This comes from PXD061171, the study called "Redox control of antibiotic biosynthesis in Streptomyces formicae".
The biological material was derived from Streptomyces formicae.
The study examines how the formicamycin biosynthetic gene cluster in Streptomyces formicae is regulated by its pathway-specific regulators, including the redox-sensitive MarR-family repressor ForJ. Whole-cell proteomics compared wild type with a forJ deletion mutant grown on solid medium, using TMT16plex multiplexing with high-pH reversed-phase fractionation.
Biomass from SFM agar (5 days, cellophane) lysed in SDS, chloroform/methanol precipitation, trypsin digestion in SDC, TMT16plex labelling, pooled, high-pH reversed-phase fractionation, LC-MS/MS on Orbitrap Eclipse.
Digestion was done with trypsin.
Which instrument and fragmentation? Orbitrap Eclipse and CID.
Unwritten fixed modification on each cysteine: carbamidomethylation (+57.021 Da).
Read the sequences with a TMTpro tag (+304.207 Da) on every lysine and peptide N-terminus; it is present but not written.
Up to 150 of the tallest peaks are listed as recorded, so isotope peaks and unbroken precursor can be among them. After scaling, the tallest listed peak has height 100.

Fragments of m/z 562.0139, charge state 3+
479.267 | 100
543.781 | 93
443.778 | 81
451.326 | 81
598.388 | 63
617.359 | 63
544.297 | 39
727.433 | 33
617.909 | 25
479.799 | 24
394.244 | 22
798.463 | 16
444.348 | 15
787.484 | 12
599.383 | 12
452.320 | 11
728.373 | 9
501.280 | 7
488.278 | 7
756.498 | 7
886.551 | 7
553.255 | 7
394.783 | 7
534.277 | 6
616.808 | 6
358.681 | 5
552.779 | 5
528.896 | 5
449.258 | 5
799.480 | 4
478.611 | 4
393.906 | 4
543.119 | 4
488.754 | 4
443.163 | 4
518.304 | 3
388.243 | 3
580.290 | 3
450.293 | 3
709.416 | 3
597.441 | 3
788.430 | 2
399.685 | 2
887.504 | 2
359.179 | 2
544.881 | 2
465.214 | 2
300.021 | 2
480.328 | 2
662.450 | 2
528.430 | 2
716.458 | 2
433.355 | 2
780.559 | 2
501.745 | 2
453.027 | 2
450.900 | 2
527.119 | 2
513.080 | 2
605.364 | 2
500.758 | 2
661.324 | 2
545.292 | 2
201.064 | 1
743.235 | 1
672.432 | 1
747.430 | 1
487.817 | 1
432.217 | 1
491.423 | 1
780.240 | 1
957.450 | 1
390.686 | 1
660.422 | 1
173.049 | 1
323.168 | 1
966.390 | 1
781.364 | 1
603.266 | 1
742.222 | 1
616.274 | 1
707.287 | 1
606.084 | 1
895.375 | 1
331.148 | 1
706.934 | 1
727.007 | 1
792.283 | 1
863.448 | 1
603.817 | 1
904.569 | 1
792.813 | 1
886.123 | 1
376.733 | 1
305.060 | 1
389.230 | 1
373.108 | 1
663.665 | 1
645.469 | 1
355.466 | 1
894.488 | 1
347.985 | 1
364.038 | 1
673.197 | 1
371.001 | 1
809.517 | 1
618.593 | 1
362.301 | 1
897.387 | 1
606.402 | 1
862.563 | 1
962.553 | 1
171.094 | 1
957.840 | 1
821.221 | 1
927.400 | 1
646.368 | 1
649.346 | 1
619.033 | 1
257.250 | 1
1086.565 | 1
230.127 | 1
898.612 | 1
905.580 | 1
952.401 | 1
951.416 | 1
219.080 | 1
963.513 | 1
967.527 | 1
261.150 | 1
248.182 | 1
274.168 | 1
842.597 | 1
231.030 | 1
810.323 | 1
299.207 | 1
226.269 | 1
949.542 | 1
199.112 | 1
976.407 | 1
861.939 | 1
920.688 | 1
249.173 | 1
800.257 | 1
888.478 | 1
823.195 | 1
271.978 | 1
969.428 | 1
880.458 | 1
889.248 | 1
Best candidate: GLVAAAVAEFK
P(correct): 0.99
Mods: only the fixed ones; Molecular formula: C66[13C]14H132N14[15N]4O20; Calculated monoisotopic mass: 1683.0216 Da; Matched intensity: 26%; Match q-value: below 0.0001; From protein: Uncharacterized protein (KY5_2817c, A0A291Q8M1); Species: Streptomyces formicae; Neutral mass: 1683.020 Da; Order not fixed by the main ion series: G1-L2, V3-A5
Peak labels:
mz,ion
451.326,y1
598.388,y2
727.433,y3
798.463,y4
787.484,b6
599.383,y2 M+1
886.551,b7
449.258,y5++
799.480,y4 M+1
709.416,y3-H2O
716.458,b5
605.364,y9++